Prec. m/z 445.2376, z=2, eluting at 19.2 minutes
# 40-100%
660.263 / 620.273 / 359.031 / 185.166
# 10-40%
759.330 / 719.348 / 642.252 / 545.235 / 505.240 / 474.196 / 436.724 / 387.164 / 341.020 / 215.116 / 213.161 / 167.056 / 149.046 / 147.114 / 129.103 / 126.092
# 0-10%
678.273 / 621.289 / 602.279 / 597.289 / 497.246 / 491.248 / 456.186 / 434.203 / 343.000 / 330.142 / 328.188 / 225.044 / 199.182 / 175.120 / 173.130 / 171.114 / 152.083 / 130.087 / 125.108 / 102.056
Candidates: {"(ac)-KVESGAEK": "doubtful", "K(ac)VESGAEK": "doubtful"}
Too few site-determining ions to place the modification firmly.
Neutral mass: 888.461 Da
Fragment matches under the best match:
ion	m/z
imm E	102.056
y1-H2O	129.103
y1-NH3	130.087
y1	147.114
b1	171.114
prec-NH3^2+	436.724
y5	491.248
b6-NH3	597.289
y6-H2O	602.279
y7	719.348

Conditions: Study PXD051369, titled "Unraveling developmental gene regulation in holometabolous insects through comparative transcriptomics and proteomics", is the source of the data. The sample originates from Bombyx mori. Sample conditions: material: whole animal; time: egg, freshly laid (white); stage: egg. Enzyme used for proteolysis: trypsin. The mass spectrometer used was Orbitrap Exploris 480, with HCD as the fragmentation method.